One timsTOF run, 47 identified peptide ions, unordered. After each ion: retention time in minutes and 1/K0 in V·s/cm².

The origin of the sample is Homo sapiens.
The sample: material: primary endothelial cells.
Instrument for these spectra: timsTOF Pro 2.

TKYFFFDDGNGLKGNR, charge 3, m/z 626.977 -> 1/K0 0.895, RT 32.9 min
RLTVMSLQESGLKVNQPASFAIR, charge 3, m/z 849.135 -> 1/K0 1.077, RT 44.0 min
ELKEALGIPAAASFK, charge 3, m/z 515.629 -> 1/K0 0.851, RT 37.3 min
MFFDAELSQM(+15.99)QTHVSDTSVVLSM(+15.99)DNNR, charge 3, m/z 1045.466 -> 1/K0 1.230, RT 44.8 min
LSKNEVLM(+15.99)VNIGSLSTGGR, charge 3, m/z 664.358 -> 1/K0 0.866, RT 37.8 min
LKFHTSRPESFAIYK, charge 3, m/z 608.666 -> 1/K0 0.852, RT 22.3 min
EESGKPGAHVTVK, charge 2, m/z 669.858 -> 1/K0 0.953, RT 6.6 min
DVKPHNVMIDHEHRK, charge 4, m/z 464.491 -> 1/K0 0.814, RT 7.2 min
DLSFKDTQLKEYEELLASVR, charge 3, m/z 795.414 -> 1/K0 1.022, RT 55.4 min
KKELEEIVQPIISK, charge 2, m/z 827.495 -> 1/K0 1.095, RT 30.3 min
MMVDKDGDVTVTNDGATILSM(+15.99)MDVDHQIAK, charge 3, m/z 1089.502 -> 1/K0 1.226, RT 43.2 min
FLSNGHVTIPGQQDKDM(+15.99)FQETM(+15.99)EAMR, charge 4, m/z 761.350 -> 1/K0 0.924, RT 30.8 min
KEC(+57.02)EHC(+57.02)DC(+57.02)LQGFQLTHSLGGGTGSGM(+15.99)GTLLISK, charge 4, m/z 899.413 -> 1/K0 1.097, RT 39.3 min
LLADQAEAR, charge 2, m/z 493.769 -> 1/K0 0.831, RT 11.1 min
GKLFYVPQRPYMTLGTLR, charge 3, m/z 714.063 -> 1/K0 0.932, RT 43.6 min
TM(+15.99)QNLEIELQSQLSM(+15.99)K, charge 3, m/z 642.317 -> 1/K0 0.905, RT 39.3 min
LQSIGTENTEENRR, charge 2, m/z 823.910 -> 1/K0 1.052, RT 9.4 min
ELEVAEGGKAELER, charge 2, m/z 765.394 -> 1/K0 1.104, RT 17.5 min
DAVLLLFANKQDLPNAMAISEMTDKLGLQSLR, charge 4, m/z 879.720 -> 1/K0 1.123, RT 61.6 min
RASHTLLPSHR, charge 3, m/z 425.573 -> 1/K0 0.760, RT 7.3 min
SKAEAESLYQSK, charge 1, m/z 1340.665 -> 1/K0 1.552, RT 9.3 min
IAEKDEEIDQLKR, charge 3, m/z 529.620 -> 1/K0 0.844, RT 12.4 min
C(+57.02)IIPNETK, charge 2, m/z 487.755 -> 1/K0 0.847, RT 15.6 min
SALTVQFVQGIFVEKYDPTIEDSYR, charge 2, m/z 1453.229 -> 1/K0 1.433, RT 58.1 min
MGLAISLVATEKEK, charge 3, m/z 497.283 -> 1/K0 0.847, RT 37.2 min
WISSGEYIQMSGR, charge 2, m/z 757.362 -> 1/K0 1.011, RT 32.0 min
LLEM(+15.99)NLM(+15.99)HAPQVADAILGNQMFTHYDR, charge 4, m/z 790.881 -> 1/K0 1.038, RT 52.9 min
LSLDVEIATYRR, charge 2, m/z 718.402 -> 1/K0 1.051, RT 35.8 min
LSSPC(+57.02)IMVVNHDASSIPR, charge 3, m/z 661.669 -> 1/K0 0.900, RT 32.8 min
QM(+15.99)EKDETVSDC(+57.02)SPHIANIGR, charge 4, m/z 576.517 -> 1/K0 0.930, RT 16.7 min
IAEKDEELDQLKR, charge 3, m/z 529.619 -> 1/K0 0.839, RT 12.4 min
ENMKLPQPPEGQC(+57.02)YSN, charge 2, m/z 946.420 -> 1/K0 1.134, RT 24.8 min
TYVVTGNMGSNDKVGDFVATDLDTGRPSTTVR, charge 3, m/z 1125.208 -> 1/K0 1.274, RT 38.5 min
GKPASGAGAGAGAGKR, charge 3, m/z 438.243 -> 1/K0 0.806, RT 2.6 min
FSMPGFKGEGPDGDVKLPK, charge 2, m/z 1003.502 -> 1/K0 1.170, RT 35.8 min
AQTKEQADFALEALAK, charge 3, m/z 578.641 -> 1/K0 0.875, RT 32.5 min
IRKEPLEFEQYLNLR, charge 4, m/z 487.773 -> 1/K0 0.822, RT 42.5 min
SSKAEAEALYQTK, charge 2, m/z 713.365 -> 1/K0 0.980, RT 11.2 min
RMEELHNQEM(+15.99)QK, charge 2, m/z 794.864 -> 1/K0 1.025, RT 6.4 min
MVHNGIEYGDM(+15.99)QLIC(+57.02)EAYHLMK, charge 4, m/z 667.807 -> 1/K0 0.918, RT 50.9 min
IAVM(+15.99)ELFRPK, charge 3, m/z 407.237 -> 1/K0 0.743, RT 31.5 min
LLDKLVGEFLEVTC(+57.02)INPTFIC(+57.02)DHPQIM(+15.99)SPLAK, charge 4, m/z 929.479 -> 1/K0 1.122, RT 62.1 min
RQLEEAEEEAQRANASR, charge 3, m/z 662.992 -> 1/K0 0.933, RT 11.0 min
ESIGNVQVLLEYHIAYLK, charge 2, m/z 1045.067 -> 1/K0 1.288, RT 56.1 min
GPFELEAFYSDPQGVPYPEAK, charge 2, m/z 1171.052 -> 1/K0 1.279, RT 53.6 min
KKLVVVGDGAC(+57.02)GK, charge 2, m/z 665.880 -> 1/K0 0.988, RT 9.3 min
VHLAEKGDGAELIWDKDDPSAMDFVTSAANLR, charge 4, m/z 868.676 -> 1/K0 1.110, RT 51.6 min